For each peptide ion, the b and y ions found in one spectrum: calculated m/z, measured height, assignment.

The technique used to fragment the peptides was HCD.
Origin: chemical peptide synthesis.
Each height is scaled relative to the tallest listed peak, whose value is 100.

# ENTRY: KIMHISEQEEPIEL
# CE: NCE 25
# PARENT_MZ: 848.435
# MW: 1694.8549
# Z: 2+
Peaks
132.102   1 "y1"
242.186   2 "b2"
261.145   12 "y2"
373.227   5 "b3"
374.229   3 "y3"
471.281   84 "y4"
484.255   2 "b8++"
510.286   8 "b4"
548.776   6 "b9++"
600.324   7 "y5"
613.298   33 "b10++"
623.370   24 "b5"
661.824   72 "b11++"
662.325   28 "y11++"
710.402   4 "b6"
718.366   73 "b12++"
729.367   2 "y6"
782.887   100 "b13++"
839.444   29 "b7"
857.425   3 "y7"
967.503   8 "b8"
986.468   1 "y8"
1073.500   3 "y9"
1096.546   14 "b9"
1186.584   1 "y10"
1225.588   73 "b10"
1322.641   1 "b11"
1323.643   4 "y11"
1435.725   7 "b12"
1454.683   1 "y12"
$$$$

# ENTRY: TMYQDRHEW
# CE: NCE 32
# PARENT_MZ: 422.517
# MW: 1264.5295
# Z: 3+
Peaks
205.097   100 "y1"
233.095   11 "b2"
334.140   7 "y2"
398.176   3 "b6++"
435.696   9 "y6++"
466.706   4 "b7++"
471.199   14 "y3"
517.228   44 "y7++"
582.748   13 "y8++"
627.300   24 "y4"
742.327   52 "y5"
870.385   62 "y6"
932.404   4 "b7"
1033.449   21 "y7"
$$$$

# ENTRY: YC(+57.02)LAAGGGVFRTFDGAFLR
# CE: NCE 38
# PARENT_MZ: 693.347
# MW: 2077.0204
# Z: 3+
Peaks
175.119   61 "y1"
288.203   7 "y2"
324.101   68 "b2"
413.216   4 "y7++"
437.185   17 "b3"
563.330   100 "y5"
615.325   6 "y10++"
678.357   18 "y6"
721.881   7 "y13++"
750.391   39 "y14++"
785.910   49 "y15++"
821.428   61 "y16++"
825.425   11 "y7"
877.970   63 "y17++"
926.473   9 "y8"
957.986   7 "y18++"
$$$$

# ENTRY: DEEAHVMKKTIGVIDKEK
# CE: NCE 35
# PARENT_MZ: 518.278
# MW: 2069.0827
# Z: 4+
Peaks
147.113   45 "y1"
202.629   3 "y3++"
245.077   51 "b2"
260.142   8 "y4++"
276.155   20 "y2"
291.611   2 "b5++"
316.684   21 "y5++"
366.219   3 "y6++"
374.119   8 "b3"
377.564   2 "y10+++"
394.729   6 "y7++"
404.250   25 "y3"
420.262   3 "y11+++"
445.157   2 "b4"
451.271   5 "y8++"
496.965   3 "y13+++"
501.795   6 "y9++"
519.277   100 "y4"
534.761   2 "b9++"
542.652   20 "y14+++"
565.843   6 "y10++"
566.331   19 "y15+++"
582.215   7 "b5"
609.345   26 "y16+++"
629.890   6 "y11++"
632.361   36 "y5"
641.827   2 "b11++"
652.359   5 "y17+++"
670.337   3 "b12++"
681.284   4 "b6"
695.410   9 "y12++"
719.872   10 "b13++"
731.430   6 "y6"
744.945   8 "y13++"
788.451   28 "y7"
813.474   2 "y14++"
901.535   5 "y8"
1002.583   5 "y9"
$$$$

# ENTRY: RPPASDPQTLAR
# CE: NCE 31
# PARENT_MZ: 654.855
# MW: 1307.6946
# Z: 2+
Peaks
175.119   10 "y1"
246.156   1 "y2"
254.161   3 "b2"
359.240   1 "y3"
361.185   1 "b7++"
425.214   1 "b8++"
475.738   3 "b9++"
509.283   1 "b5"
528.278   2 "y10++"
532.280   2 "b10++"
567.799   2 "b11++"
576.804   12 "y11++"
624.310   89 "b6"
685.399   100 "y6"
800.426   1 "y7"
849.421   2 "b8"
950.469   2 "b9"
1055.548   5 "y10"
1063.553   2 "b10"
1134.590   5 "b11"
1152.601   13 "y11"
$$$$

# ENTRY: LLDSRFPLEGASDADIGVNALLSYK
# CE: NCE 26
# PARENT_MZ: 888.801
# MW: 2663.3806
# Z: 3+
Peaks
147.113   5 "y1"
227.175   10 "b2"
310.176   6 "y2"
342.202   4 "b3"
366.706   1 "b6++"
397.208   25 "y3"
415.232   2 "b7++"
429.234   1 "b4"
454.266   1 "y8++"
471.774   1 "b8++"
510.292   13 "y4"
536.295   3 "b9++"
539.319   3 "y10++"
564.806   9 "b10++"
585.336   12 "b5"
596.832   1 "y11++"
600.325   11 "b11++"
623.376   7 "y5"
643.841   6 "b12++"
694.413   7 "y6"
701.354   11 "b13++"
732.404   16 "b6"
736.873   8 "b14++"
794.386   29 "b15++"
797.410   1 "y16++"
808.456   26 "y7"
829.457   3 "b7"
850.928   5 "b16++"
861.931   1 "y17++"
879.439   6 "b17++"
907.525   17 "y8"
928.973   3 "b18++"
942.541   15 "b8"
964.546   100 "y9"
966.999   2 "y19++"
985.995   1 "b19++"
1021.513   7 "b20++"
1040.533   2 "y20++"
1071.583   24 "b9"
1077.630   19 "y10"
1078.055   2 "b21++"
1128.605   7 "b10"
1134.597   1 "b22++"
1162.100   2 "y22++"
1192.657   26 "y11"
1199.642   15 "b11"
1219.614   7 "y23++"
1263.694   11 "y12"
1276.156   1 "y24++"
1286.674   4 "b12"
1378.721   7 "y13"
1401.701   3 "b13"
1465.753   9 "y14"
1472.738   2 "b14"
1536.790   1 "y15"
1587.765   11 "b15"
1593.812   2 "y16"
1700.849   1 "b16"
1757.870   1 "b17"
$$$$

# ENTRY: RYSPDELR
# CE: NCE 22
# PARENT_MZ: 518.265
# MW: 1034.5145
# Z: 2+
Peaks
175.119   13 "y1"
288.203   100 "y2"
417.246   45 "y3"
619.283   45 "b5"
748.326   89 "b6"
861.410   12 "b7"
879.421   8 "y7"
$$$$

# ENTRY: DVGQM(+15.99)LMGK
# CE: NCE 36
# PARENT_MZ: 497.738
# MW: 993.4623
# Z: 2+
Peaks
147.113   30 "y1"
204.134   100 "y2"
215.103   58 "b2"
272.124   3 "b3"
335.175   86 "y3"
448.259   39 "y4"
595.294   41 "y5"
723.353   7 "y6"
780.374   92 "y7"
$$$$

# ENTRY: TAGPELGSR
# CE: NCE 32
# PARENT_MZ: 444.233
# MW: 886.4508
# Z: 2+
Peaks
173.092   32 "b2"
175.119   5 "y1"
230.114   7 "b3"
262.151   2 "y2"
319.172   31 "y3"
327.166   1 "b4"
329.680   46 "y6++"
358.190   11 "y7++"
393.709   2 "y8++"
432.257   36 "y4"
561.299   27 "y5"
658.352   29 "y6"
715.373   100 "y7"
786.410   11 "y8"
$$$$

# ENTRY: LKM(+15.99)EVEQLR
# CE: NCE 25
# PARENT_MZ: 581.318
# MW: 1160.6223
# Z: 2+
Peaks
175.119   7 "y1"
242.186   48 "b2"
288.203   3 "y2"
389.222   9 "b3"
416.262   8 "y3"
460.729   10 "y7++"
518.264   5 "b4"
524.776   51 "y8++"
545.304   19 "y4"
617.333   7 "b5"
644.373   16 "y5"
746.375   3 "b6"
773.415   31 "y6"
874.434   2 "b7"
920.451   100 "y7"
987.518   3 "b8"
1048.546   1 "y8"
$$$$

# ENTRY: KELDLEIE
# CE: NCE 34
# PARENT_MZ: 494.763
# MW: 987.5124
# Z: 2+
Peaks
148.060   100 "y1"
243.632   1 "b4++"
258.145   5 "b2"
261.145   37 "y2"
364.695   1 "b6++"
371.229   10 "b3"
390.187   1 "y3"
486.256   16 "b4"
503.271   1 "y4"
599.340   21 "b5"
728.383   74 "b6"
841.467   15 "b7"
$$$$

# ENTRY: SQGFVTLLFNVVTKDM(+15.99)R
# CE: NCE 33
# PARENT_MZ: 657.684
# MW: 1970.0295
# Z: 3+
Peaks
175.119   15 "y1"
216.098   100 "b2"
273.119   56 "b3"
322.154   57 "y2"
383.200   3 "y6++"
420.188   11 "b4"
437.181   10 "y3"
489.755   9 "y8++"
563.290   19 "y9++"
565.276   7 "y4"
619.832   19 "y10++"
666.324   32 "y5"
676.374   16 "y11++"
726.898   42 "y12++"
765.392   39 "y6"
776.432   19 "y13++"
846.472   26 "b8"
849.966   9 "y14++"
864.461   17 "y7"
878.477   35 "y15++"
978.504   30 "y8"
1125.572   36 "y9"
1238.656   13 "y10"
1351.740   3 "y11"
1452.788   3 "y12"
$$$$

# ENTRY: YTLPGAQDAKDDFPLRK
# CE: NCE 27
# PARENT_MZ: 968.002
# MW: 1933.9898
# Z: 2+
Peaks
265.118   7 "b2"
303.214   1 "y2"
513.351   6 "y4"
603.314   1 "b6"
660.419   20 "y5"
666.849   1 "y11++"
702.367   1 "y12++"
730.878   1 "y13++"
731.372   2 "b7"
775.446   9 "y6"
779.405   100 "y14++"
835.947   19 "y15++"
846.399   2 "b8"
886.471   3 "y16++"
890.473   5 "y7"
894.949   3 "b16++"
1018.568   2 "y8"
1089.605   8 "y9"
1160.558   4 "b11"
1204.632   5 "y10"
1275.585   8 "b12"
1332.691   4 "y11"
1403.728   1 "y12"
1422.654   2 "b13"
1460.749   3 "y13"
1557.802   15 "y14"
1670.886   1 "y15"
$$$$

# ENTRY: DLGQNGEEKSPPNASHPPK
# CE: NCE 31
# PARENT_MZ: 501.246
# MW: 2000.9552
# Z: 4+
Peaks
147.113   33 "y1"
171.113   17 "y3++"
229.118   100 "b2"
244.166   17 "y2"
286.140   7 "b3"
341.218   96 "y3"
387.212   9 "y11+++"
424.225   17 "y8++"
430.226   11 "y12+++"
472.751   90 "y9++"
492.248   73 "y14+++"
516.267   17 "y10++"
530.262   36 "y15+++"
572.948   10 "y16+++"
586.940   22 "b17+++"
591.955   73 "y17+++"
636.346   23 "y6"
644.836   26 "y12++"
709.357   11 "y13++"
737.868   48 "y14++"
750.389   17 "y7"
794.889   95 "y15++"
847.442   40 "y8"
944.495   22 "y9"
$$$$